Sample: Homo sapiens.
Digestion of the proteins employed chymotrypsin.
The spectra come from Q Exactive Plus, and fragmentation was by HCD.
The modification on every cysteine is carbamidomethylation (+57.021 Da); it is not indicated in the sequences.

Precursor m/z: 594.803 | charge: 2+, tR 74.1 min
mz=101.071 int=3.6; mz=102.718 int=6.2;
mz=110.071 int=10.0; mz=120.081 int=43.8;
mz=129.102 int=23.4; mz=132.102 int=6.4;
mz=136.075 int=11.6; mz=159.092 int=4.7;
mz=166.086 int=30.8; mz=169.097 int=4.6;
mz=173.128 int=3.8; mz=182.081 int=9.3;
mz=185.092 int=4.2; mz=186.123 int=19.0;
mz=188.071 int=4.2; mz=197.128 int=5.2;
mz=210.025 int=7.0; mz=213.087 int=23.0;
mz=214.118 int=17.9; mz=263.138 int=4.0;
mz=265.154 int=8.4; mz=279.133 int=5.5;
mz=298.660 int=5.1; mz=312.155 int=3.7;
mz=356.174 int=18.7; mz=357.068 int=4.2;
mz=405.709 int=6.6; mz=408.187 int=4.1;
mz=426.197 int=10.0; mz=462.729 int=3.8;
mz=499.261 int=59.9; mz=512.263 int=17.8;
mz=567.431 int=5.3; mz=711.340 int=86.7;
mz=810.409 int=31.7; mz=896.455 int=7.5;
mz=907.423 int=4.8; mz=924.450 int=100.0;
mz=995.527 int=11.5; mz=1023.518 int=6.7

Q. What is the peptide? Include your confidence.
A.
  RDLNPDVNVF (confidence 99%)

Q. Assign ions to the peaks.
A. y_1 (166.086), y_2 (265.154), b_4 (499.261), b_5²⁺ (298.660), b_6 (711.340), b_6²⁺ (356.174), b_7 (810.409), b_7²⁺ (405.709), b_8 (924.450), b_8²⁺ (462.729), b_9 (1023.518), b_9²⁺ (512.263), b_8-NH3 (907.423), a_8 (896.455), a_9 (995.527), internal PD-CO (185.092), internal VN-CO (186.123), internal PD (213.087), internal VN (214.118), internal PDV (312.155), internal NPDV (426.197), imm(F) (120.081)

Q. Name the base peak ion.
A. The peak at m/z 924.450 is b_8: the first 8 residues (RDLNPDVN), charge 1+.